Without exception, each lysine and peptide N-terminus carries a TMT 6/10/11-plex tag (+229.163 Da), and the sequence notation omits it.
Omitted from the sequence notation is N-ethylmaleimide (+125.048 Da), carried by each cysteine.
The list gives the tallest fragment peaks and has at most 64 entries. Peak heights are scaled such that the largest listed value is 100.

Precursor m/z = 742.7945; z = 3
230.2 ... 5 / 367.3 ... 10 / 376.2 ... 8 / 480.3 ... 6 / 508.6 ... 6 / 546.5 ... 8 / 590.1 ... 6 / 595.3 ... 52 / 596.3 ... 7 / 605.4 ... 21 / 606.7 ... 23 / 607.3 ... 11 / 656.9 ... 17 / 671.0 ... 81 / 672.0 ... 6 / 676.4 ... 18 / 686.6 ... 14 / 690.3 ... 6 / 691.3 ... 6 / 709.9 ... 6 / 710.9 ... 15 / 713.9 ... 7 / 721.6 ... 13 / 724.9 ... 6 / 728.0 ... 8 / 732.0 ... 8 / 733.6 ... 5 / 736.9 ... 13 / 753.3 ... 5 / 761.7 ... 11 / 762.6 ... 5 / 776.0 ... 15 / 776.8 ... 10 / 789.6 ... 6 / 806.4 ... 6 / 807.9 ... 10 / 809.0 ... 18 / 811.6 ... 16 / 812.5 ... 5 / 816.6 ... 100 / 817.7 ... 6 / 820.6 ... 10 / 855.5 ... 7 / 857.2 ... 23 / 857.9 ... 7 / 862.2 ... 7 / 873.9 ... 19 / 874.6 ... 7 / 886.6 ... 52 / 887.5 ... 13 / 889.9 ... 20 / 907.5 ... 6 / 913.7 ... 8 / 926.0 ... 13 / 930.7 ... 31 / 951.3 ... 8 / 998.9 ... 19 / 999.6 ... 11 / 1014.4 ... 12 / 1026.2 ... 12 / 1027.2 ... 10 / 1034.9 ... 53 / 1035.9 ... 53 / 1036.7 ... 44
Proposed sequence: HLDFLKQPLATQK (0.99)
Modifications: only the fixed ones | Molecular formula: C95[13C]12H175N22[15N]3O25 | Calculated monoisotopic mass: 2225.3505 Da | Share of listed intensity explained: 52% | Bonds covered: 11 of 12 | Taxon: Mus musculus
Explained peaks:
230.2 ... 5 = unknown / 367.3 ... 10 = b1 / 376.2 ... 8 = y1 / 480.3 ... 6 = b2 / 508.6 ... 6 = unknown / 546.5 ... 8 = unknown / 590.1 ... 6 = unknown / 595.3 ... 52 = b3 / 596.3 ... 7 = b3 isotope / 605.4 ... 21 = y3 / 606.7 ... 23 = b6++ / 607.3 ... 11 = unknown / 656.9 ... 17 = unknown / 671.0 ... 81 = b7++ / 672.0 ... 6 = unknown / 676.4 ... 18 = y4 / 686.6 ... 14 = y8++ / 690.3 ... 6 = unknown / 691.3 ... 6 = unknown / 709.9 ... 6 = unknown / 710.9 ... 15 = unknown / 713.9 ... 7 = unknown / 721.6 ... 13 = unknown / 724.9 ... 6 = unknown / 728.0 ... 8 = unknown / 732.0 ... 8 = unknown / 733.6 ... 5 = unknown / 736.9 ... 13 = parent-H2O+++ / 753.3 ... 5 = unknown / 761.7 ... 11 = unknown / 762.6 ... 5 = unknown / 776.0 ... 15 = b9++ / 776.8 ... 10 = unknown / 789.6 ... 6 = y5 / 806.4 ... 6 = unknown / 807.9 ... 10 = unknown / 809.0 ... 18 = unknown / 811.6 ... 16 = b10++ / 812.5 ... 5 = unknown / 816.6 ... 100 = y10++ / 817.7 ... 6 = unknown / 820.6 ... 10 = unknown / 855.5 ... 7 = b5 / 857.2 ... 23 = unknown / 857.9 ... 7 = unknown / 862.2 ... 7 = b11++ / 873.9 ... 19 = y11++ / 874.6 ... 7 = unknown / 886.6 ... 52 = y6 / 887.5 ... 13 = y6 isotope / 889.9 ... 20 = unknown / 907.5 ... 6 = unknown / 913.7 ... 8 = unknown / 926.0 ... 13 = b12++ / 930.7 ... 31 = y12++ / 951.3 ... 8 = unknown / 998.9 ... 19 = unknown / 999.6 ... 11 = unknown / 1014.4 ... 12 = y7 / 1026.2 ... 12 = unknown / 1027.2 ... 10 = unknown / 1034.9 ... 53 = unknown / 1035.9 ... 53 = unknown / 1036.7 ... 44 = unknown

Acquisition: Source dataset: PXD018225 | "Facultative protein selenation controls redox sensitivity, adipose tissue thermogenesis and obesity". The sample comes from Mus musculus. Proteolytic enzyme: trypsin. Data were collected with CID fragmentation on LTQ Orbitrap Velos. Expect fragment mass errors of up to 0.5 m/z.